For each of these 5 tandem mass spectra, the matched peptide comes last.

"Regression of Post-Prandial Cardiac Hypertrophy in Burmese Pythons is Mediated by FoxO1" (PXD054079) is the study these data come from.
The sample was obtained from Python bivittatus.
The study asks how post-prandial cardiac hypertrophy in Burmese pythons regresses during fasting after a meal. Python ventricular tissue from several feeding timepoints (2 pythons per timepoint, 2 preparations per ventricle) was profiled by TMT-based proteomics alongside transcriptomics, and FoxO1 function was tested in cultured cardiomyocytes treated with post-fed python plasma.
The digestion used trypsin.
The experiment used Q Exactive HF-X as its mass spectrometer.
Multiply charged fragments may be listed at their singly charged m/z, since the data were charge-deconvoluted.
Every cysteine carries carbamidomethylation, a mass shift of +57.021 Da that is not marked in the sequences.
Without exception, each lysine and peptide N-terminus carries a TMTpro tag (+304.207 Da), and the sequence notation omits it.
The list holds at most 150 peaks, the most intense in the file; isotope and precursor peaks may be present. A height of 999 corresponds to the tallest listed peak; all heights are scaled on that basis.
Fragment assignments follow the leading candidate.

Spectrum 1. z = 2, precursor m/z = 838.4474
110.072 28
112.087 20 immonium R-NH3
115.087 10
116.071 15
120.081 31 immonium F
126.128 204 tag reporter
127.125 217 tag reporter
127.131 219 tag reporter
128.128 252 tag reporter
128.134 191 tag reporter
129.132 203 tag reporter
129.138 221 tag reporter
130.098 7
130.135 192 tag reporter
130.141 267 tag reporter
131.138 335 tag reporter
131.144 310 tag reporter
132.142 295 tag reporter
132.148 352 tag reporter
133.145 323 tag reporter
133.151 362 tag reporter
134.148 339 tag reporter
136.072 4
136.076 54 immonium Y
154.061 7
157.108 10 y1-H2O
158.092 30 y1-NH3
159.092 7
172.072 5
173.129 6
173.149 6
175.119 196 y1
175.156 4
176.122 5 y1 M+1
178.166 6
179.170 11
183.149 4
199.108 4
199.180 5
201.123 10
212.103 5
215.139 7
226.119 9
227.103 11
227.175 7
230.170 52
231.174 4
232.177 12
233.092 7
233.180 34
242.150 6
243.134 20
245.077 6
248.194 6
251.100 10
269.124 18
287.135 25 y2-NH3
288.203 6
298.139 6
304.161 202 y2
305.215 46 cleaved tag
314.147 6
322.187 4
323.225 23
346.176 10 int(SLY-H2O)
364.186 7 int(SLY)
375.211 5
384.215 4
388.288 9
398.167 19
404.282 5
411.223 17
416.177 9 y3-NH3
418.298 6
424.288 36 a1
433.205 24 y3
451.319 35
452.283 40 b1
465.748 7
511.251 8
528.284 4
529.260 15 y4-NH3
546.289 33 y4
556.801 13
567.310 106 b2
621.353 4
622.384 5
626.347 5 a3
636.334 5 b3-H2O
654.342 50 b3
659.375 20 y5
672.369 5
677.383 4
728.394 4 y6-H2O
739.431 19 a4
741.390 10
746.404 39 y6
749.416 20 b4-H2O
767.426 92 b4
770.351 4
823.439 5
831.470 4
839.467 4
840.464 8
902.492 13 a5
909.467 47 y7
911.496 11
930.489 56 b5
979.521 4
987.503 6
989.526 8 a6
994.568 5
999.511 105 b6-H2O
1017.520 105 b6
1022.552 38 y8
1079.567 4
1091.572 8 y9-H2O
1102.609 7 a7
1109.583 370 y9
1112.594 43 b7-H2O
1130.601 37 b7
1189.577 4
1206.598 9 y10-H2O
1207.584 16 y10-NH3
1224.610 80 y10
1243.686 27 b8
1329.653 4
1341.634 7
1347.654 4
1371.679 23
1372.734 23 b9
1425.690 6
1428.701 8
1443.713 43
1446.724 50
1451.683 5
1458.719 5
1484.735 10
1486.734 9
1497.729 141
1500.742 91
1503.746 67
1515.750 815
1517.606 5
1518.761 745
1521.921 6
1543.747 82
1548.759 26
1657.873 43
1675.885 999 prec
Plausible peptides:
#1 FDSLYSILEER (0.99)
Mods: only the fixed ones | Precursor error: +0.8 ppm | Observed mass: 1674.880 Da | Order taken from the database: none

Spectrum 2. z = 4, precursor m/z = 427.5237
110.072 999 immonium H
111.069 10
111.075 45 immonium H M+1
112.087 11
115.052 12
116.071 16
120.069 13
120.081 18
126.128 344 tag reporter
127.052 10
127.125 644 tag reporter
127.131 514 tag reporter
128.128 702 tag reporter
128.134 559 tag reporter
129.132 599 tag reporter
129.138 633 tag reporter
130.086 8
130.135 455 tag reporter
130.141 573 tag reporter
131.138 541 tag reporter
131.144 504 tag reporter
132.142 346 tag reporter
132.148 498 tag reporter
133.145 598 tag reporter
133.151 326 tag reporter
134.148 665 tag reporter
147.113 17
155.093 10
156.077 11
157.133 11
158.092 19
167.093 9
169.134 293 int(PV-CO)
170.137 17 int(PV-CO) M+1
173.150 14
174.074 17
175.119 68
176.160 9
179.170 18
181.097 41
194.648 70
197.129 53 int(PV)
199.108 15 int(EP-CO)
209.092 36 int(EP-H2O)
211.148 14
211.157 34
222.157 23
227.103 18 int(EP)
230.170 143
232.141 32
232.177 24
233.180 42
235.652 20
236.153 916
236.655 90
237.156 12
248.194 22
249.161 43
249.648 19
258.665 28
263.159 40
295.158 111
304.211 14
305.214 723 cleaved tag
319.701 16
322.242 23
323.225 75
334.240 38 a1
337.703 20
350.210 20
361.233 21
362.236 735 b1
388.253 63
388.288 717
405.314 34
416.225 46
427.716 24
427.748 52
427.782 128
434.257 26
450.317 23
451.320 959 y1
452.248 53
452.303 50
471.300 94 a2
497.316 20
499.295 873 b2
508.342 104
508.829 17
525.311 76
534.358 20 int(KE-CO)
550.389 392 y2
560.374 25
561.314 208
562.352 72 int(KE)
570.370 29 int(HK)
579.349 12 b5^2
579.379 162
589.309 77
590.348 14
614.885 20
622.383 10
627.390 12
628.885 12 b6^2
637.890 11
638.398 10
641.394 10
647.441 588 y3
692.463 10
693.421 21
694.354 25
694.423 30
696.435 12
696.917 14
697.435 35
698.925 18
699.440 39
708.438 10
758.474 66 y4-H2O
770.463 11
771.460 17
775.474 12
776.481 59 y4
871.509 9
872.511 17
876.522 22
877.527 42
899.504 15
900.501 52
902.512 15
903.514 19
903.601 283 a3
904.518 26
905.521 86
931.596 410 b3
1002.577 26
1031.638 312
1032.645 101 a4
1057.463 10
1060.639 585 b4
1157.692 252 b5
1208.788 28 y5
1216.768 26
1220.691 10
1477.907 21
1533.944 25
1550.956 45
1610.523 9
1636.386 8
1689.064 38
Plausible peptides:
#1 GHKEPVK (0.99)
Mods: only the fixed ones | Precursor error: -0.2 ppm | Observed mass: 1706.066 Da | Order taken from the database: none

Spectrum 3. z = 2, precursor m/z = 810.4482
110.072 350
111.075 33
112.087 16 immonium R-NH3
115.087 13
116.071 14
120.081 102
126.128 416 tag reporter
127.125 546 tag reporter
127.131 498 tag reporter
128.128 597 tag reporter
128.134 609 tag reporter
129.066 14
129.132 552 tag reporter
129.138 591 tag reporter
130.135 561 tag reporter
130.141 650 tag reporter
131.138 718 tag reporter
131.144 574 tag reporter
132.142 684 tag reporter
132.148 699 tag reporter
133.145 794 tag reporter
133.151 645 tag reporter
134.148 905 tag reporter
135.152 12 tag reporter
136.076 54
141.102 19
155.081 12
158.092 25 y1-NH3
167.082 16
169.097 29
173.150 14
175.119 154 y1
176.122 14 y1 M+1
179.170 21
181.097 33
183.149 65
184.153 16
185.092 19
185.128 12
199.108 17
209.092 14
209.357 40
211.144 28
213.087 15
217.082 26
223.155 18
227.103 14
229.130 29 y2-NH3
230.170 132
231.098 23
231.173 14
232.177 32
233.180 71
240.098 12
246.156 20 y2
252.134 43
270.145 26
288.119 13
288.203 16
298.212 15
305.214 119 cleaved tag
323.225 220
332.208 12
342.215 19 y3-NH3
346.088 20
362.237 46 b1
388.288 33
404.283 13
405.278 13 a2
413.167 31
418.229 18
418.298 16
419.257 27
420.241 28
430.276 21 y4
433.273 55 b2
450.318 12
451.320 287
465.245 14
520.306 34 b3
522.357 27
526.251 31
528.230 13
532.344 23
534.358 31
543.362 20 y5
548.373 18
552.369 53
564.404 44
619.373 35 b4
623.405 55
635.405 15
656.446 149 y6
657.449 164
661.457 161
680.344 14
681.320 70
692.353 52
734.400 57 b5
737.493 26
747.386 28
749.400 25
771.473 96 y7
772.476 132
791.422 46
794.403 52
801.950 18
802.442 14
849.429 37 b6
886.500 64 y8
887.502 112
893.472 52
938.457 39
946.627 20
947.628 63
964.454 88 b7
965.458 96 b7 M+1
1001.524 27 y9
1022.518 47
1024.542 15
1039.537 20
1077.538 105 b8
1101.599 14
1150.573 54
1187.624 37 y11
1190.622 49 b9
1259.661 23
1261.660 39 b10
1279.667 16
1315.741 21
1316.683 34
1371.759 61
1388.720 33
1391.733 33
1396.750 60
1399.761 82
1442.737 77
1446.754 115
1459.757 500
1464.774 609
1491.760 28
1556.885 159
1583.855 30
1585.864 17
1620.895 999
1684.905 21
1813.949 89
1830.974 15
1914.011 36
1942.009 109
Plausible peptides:
#1 GASVDDDLLAIAR (0.99)
Mods: only the fixed ones | Precursor error: -2.0 ppm | Observed mass: 1618.882 Da | Order taken from the database: none

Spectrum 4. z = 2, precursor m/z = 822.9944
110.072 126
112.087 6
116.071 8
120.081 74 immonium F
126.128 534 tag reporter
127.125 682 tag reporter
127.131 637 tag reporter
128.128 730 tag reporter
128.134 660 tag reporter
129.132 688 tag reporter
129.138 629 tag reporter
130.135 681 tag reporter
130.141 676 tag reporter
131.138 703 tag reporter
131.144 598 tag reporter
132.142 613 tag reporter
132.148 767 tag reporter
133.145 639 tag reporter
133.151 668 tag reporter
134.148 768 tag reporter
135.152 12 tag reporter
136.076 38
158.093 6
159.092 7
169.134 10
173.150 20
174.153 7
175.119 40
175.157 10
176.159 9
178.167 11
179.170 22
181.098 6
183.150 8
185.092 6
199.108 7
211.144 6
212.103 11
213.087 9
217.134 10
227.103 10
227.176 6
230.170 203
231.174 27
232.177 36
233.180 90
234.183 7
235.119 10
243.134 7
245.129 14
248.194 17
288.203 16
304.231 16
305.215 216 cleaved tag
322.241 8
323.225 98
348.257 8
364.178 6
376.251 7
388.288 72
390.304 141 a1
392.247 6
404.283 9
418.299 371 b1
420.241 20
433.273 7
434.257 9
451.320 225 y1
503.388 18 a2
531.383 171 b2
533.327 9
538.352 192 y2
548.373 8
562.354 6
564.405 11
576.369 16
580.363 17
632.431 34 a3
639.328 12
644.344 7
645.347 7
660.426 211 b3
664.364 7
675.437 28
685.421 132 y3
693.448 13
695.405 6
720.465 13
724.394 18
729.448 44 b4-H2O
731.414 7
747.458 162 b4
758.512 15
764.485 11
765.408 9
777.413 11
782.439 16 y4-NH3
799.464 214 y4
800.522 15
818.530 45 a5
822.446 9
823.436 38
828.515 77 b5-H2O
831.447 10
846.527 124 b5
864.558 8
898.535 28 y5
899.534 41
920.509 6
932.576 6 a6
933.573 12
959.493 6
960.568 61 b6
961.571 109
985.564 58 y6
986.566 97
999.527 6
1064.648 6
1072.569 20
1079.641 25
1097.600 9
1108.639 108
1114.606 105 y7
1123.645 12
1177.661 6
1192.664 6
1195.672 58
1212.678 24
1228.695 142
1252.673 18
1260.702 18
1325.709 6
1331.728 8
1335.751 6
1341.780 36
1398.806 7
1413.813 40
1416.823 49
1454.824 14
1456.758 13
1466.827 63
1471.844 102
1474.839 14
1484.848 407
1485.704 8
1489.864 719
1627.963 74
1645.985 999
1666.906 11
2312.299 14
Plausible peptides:
#1 LLESVNFSK (0.99)
Mods: only the fixed ones | Precursor error: -0.1 ppm | Observed mass: 1643.974 Da | Order taken from the database: none

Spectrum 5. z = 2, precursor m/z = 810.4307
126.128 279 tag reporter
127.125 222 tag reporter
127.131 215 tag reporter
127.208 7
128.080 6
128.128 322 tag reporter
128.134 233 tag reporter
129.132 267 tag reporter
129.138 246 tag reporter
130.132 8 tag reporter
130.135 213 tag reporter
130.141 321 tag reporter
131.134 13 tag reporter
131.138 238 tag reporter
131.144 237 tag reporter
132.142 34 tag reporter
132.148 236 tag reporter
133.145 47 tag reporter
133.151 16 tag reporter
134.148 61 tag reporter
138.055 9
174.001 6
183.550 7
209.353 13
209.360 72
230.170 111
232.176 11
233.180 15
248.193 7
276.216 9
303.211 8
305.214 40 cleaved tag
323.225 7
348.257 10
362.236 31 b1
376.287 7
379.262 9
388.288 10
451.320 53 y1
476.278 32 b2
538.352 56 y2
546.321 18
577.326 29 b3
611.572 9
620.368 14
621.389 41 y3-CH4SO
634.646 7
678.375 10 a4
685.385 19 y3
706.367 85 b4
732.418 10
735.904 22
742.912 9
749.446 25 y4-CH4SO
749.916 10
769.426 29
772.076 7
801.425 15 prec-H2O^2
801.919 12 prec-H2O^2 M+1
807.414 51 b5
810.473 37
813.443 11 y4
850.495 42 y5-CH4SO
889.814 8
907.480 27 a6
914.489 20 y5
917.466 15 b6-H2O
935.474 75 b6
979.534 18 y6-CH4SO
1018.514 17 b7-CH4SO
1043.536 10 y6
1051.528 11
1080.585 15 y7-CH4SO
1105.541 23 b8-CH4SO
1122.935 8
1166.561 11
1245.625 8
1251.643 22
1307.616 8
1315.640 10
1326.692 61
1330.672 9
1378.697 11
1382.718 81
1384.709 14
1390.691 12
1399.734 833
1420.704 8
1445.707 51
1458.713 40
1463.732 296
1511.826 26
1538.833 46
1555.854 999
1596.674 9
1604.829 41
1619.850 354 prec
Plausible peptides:
#1 GNTETQM[+15.9949]SK (0.90)
Mods: oxidation on M7 | Precursor error: -0.8 ppm | Observed mass: 1618.847 Da | Order taken from the database: none